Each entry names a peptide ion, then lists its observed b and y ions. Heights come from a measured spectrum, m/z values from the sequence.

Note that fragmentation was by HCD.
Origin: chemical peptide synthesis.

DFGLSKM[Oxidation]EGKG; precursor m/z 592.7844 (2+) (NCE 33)
204.134 16 y2
261.156 22 y3
263.103 54 b2
320.124 100 b3
376.684 7 y7++
390.198 6 y4
433.226 15 y8++
461.737 47 y9++
520.240 4 b5
535.271 33 y10++
537.234 13 y5
555.268 2 b10++
665.329 11 y6
752.361 39 y7
795.371 2 b7
865.445 7 y8
922.466 27 y9
924.413 4 b8
981.435 3 b9

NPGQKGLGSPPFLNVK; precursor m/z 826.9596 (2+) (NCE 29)
147.113 9 y1
212.103 16 b2
246.181 12 y2
269.124 4 b3
360.224 25 y3
397.183 23 b4
473.308 15 y4
517.275 3 b11++
525.278 13 b5
582.299 11 b6
590.809 10 b12++
620.377 2 y5
628.872 16 y12++
647.351 12 b13++
692.901 10 y13++
695.383 20 b7
704.373 18 b14++
717.429 7 y6
721.412 39 y14++
752.405 10 b8
753.907 17 b15++
769.938 100 y15++
814.482 82 y7
839.437 33 b9
901.514 15 y8
936.490 3 b10
958.536 45 y9
1071.620 15 y10
1128.641 69 y11
1180.611 3 b12
1256.736 28 y12
1293.695 7 b13
1384.795 3 y13
1441.816 7 y14

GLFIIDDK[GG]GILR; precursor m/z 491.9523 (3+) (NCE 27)
171.113 25 b2
175.119 10 y1
288.203 14 y2
318.181 24 b3
350.727 6 y5++
401.287 5 y3
408.240 9 y6++
431.265 6 b4
458.309 37 y4
465.754 18 y7++
522.296 100 y8++
544.349 2 b5
578.838 40 y9++
652.372 60 y10++
700.446 10 y5
815.473 15 y6
930.500 58 y7
1016.541 1 b8
1043.584 44 y8

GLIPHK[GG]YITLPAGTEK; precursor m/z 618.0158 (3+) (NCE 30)
147.113 7 y1
171.113 18 b2
276.155 3 y2
284.197 10 b3
301.661 26 y6++
358.203 4 y7++
377.203 5 y3
434.225 7 y4
462.259 3 b7++
505.262 8 y5
518.801 2 b8++
569.324 5 b9++
602.314 100 y6
667.869 3 y11++
715.398 16 y7
736.399 18 y12++
760.446 3 b6
784.925 83 y13++
816.446 32 y8
841.467 15 y14++
923.510 6 b7
929.530 11 y9
1036.594 3 b8
1092.594 7 y10
1137.641 3 b9
1250.726 3 b10
1334.731 6 y11

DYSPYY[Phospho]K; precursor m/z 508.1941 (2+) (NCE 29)
147.113 10 y1
279.098 36 b2
325.633 19 y4++
366.130 7 b3
369.149 12 y5++
553.206 13 y3
650.259 85 y4
737.291 100 y5

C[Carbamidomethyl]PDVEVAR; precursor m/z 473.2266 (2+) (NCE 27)
175.119 18 y1
246.156 20 y2
258.091 13 b2
345.224 33 y3
373.118 21 b3
393.211 100 y7++
472.186 10 b4
474.267 90 y4
573.336 43 y5
601.229 5 b5
688.362 96 y6
771.334 2 b7
785.415 44 y7